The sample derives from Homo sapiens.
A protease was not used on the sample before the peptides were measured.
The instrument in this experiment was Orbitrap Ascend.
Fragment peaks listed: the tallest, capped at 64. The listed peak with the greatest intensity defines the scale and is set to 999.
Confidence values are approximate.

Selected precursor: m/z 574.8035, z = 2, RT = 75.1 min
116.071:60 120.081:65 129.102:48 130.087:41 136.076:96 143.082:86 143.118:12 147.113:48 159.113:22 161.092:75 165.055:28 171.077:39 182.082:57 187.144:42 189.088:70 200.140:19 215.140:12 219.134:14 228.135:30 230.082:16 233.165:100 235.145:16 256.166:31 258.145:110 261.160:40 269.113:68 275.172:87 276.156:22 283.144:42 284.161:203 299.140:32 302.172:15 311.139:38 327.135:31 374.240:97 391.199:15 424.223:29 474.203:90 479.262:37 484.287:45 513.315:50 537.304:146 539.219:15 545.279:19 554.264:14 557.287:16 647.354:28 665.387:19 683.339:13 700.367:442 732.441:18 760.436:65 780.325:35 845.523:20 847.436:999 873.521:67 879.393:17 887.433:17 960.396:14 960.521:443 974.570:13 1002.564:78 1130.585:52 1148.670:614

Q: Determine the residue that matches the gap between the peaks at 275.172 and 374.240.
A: The two peaks differ by 99.068; this matches valine (V), residue mass 99.068.

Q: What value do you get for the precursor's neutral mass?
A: 1147.592 Da, found by subtracting 1.00728 from the m/z and multiplying the difference by 2.

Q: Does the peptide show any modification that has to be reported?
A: No modifications to list.

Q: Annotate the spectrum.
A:
147.113 y1 +K
275.172 y2 +Q
374.240 y3 +V
537.304 y4 +Y
700.367 y5 +Y
847.436 y6 +F
424.223 y6++
960.521 y7 +I
189.088 b2 +ST
302.172 b3 +I
129.102 y1-H2O
130.087 y1-NH3
258.145 y2-NH3
683.339 y5-NH3
171.077 b2-H2O
284.161 b3-H2O
161.092 a2
187.144 internal TI-CO
200.140 internal VQ-CO
215.140 internal TI
228.135 internal VQ
233.165 internal IF-CO
261.160 internal IF
283.144 internal FY-CO
299.140 internal YY-CO
311.139 internal FY
327.135 internal YY
391.199 internal YVQ
474.203 internal FYY
554.264 internal YYVQ
120.081 Imm-F
136.076 Imm-Y

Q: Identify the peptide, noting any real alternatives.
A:
1. STIFYYVQK - near certain, 99%

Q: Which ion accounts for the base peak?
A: The peak at m/z 847.436 belongs to y6, i.e. the last 6 residues (FYYVQK), charge 1+.

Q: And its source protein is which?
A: E3 ubiquitin-protein ligase HECTD1 (HECTD1, Q9ULT8), residues 1841 to 1849.

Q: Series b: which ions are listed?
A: b2 and b3.